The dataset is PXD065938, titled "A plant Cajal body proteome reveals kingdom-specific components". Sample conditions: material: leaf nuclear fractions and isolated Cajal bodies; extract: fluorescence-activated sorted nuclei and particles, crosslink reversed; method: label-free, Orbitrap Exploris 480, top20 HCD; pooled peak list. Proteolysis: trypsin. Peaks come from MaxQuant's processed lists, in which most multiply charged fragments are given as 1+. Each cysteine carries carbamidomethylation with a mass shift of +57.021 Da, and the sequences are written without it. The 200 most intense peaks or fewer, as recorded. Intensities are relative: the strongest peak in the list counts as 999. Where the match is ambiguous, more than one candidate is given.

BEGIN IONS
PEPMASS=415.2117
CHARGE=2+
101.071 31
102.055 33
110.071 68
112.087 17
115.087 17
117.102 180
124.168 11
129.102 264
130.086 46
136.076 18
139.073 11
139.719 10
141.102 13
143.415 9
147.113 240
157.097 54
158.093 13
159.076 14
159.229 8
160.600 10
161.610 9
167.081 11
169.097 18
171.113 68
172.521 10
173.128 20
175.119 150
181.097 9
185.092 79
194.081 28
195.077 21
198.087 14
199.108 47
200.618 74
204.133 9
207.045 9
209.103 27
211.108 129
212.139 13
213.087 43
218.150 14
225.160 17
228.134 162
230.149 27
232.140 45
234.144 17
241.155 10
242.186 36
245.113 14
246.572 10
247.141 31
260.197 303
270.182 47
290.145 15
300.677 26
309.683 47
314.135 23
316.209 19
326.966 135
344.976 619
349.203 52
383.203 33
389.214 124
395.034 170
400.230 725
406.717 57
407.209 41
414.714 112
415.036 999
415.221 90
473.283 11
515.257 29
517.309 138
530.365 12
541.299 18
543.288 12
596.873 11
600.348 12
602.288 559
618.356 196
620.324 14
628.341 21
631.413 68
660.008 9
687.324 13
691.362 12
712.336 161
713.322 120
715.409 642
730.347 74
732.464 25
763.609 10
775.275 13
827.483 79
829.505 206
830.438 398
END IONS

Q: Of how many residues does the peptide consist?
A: Length: 8 residues.

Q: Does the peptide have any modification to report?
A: None to report.

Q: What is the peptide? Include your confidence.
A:
#1 VQSDPAGR | 99%

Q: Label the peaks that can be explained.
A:
m/z 101.071: imm. Q
m/z 112.087: imm. R-NH3
m/z 158.093: y1-NH3
m/z 175.119: y1
m/z 200.618: y4²⁺
m/z 211.108: b2-NH3
m/z 228.134: b2
m/z 232.140: y2
m/z 383.203: y4-NH3
m/z 400.230: y4
m/z 515.257: y5
m/z 602.288: y6
m/z 712.336: y7-H2O
m/z 713.322: y7-NH3
m/z 730.347: y7

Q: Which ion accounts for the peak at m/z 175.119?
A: The peak at m/z 175.119 is the ion y1, which here means the last residue (R), charge 1+.